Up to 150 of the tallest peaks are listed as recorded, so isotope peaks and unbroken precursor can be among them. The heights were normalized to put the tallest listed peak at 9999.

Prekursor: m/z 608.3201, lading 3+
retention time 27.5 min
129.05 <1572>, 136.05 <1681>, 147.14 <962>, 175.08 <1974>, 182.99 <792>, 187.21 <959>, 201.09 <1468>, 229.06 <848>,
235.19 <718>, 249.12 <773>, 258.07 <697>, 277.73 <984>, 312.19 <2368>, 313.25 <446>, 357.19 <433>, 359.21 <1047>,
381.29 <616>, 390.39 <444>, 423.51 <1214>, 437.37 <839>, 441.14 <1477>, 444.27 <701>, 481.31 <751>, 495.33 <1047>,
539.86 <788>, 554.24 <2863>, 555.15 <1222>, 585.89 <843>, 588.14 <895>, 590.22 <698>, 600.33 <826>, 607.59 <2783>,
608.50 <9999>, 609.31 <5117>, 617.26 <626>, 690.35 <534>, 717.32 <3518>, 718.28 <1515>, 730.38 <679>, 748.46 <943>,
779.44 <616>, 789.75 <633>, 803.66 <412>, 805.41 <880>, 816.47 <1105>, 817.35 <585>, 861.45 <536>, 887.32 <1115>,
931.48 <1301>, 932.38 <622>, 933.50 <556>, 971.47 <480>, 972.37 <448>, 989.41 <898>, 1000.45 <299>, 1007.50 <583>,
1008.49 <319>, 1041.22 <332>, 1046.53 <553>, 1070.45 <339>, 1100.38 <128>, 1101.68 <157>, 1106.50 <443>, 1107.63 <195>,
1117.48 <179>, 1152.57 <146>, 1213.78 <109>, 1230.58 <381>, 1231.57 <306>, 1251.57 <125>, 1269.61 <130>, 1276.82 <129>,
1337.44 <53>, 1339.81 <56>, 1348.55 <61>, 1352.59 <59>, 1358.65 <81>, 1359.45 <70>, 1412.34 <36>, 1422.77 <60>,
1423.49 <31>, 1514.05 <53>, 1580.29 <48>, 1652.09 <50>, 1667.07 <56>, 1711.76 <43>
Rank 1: EVVHKDALDVYIEHR (prob. 0.99)
Modified residues: none
Calculated monoisotopic mass: 1821.9373 Da
Explained intensity: 42%
Bonds covered: 12 of 14
Observed mass: 1821.938 Da
Fragment ions: 717.32 [y5] | 554.24 [y4] | 312.19 [y2] | 175.08 [y1] | 136.05 [imm(Y)] | 718.28 [y5 M+1] | 441.14 [y3] | 201.09 [a2] | 931.48 [y7] | 555.15 [y4 M+1] | 816.47 [y6] | 359.21 [y5 2+] | 495.33 [b9-H2O 2+] | 277.73 [y4 2+] | 748.46 [y12 2+] | 229.06 [b2] | 932.38 [y7 M+1] | 381.29 [b7-H2O 2+] | 779.44 [b7] | 817.35 [y6 M+1] | 1007.50 [b9] | 690.35 [b6-H2O] | 390.39 [b7 2+] | 1106.50 [b10] | 1230.58 [y10] | 1008.49 [b9 M+1] | 1231.57 [y10 M+1] | 1107.63 [b10 M+1] | 1269.61 [b11] | 1251.57 [b11-H2O] | 1358.65 [y11]

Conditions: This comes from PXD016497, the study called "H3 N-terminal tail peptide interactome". The biological material was derived from Xenopus laevis. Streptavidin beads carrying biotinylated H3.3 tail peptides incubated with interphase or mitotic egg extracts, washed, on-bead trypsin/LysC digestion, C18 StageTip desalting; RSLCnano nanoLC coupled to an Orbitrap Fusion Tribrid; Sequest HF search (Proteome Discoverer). Experimental condition: material: egg extract; extract: biotinylated H3.3 N-terminal tail peptide pull-down, streptavidin beads. The protease here was trypsin. For these spectra the fragmentation method was HCD. Fragment tolerance: 0.5 m/z.